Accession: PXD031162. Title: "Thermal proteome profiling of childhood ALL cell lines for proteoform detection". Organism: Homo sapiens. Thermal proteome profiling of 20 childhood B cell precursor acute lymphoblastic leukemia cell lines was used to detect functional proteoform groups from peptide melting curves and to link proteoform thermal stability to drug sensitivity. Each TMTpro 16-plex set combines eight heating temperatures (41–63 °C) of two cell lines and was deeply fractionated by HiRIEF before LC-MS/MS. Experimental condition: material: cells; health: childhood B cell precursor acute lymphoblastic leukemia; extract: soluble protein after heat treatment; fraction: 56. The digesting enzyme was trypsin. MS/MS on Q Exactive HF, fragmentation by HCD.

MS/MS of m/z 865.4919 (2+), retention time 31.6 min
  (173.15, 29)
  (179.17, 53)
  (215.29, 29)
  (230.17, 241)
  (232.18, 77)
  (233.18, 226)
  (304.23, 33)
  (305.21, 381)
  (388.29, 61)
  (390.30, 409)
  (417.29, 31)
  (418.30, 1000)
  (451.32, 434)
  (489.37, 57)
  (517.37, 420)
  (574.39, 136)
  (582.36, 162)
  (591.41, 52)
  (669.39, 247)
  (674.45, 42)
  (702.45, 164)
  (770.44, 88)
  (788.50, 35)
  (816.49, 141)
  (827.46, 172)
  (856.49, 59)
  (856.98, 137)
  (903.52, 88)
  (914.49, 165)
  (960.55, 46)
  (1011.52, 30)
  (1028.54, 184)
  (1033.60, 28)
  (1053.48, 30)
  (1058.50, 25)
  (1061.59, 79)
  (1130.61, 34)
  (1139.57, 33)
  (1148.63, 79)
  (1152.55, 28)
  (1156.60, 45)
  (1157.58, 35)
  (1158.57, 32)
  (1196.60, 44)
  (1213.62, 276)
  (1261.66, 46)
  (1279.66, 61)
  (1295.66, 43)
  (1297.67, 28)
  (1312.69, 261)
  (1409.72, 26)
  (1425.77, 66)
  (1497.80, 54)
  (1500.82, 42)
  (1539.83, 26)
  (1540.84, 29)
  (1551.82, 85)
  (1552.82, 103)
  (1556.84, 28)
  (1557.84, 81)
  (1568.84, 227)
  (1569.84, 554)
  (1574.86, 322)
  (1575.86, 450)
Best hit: [TMTpro]-IVGQNSGTSMK[TMTpro] (0.99)
Modified residues: a TMTpro tag on the N-terminus and a TMTpro tag on K11; Chemical formula: C61[13C]14H130N16[15N]4O23S; Calculated monoisotopic mass: 1728.9690 Da; Explained intensity: 64%; Cleavages seen: 10 of 10; Protein: Threonine synthase-like 1 (THNSL1, Q8IYQ7); Taxon: Homo sapiens; Order not fixed by the main ion series: none
Peak annotations: {"cleaved tag": 305.21, "a1": 390.30, "b1": 418.30, "y1": 451.32, "a2": 489.37, "b2": 517.37, "b3": 574.39, "y2": 582.36, "y3": 669.39, "a4": 674.45, "b4": 702.45, "y4": 770.44, "a5": 788.50, "b5": 816.49, "y5": 827.46, "prec-H2O^2": 856.49, "prec-NH3^2": 856.98, "b6": 903.52, "y6": 914.49, "b7": 960.55, "y7-NH3": 1011.52, "y7": 1028.54, "a8": 1033.60, "b8": 1061.59, "b9-H2O": 1130.61, "y8-NH3": 1139.57, "b9": 1148.63, "y8": 1156.60, "y9-NH3": 1196.60, "y9": 1213.62, "b10-H2O": 1261.66, "b10": 1279.66, "y10-NH3": 1295.66, "y10": 1312.69}